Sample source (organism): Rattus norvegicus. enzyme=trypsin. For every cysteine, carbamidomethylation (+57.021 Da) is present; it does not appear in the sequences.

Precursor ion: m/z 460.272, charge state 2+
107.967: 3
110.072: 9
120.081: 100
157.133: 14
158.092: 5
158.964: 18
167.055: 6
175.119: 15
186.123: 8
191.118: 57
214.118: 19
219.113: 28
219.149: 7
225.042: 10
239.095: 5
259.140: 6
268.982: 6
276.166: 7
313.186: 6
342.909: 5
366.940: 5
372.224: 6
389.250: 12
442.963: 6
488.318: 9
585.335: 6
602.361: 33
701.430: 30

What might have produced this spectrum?
- AFVNVLTR - 0.99

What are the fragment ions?
mz,ion
120.081,Imm-F
158.092,y1-NH3
175.119,y1
186.123,internal VN-CO
191.118,a2
214.118,internal VN
219.113,b2
259.140,y2-NH3
276.166,y2
313.186,internal VNV
372.224,y3-NH3
389.250,y3
488.318,y4
585.335,y5-NH3
602.361,y5
701.430,y6

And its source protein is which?
Fatty acid synthase (Fasn, P12785), residues 1524 to 1531.

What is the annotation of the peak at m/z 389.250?
The peak at m/z 389.250 is y3: the last 3 residues (LTR), charge 1+.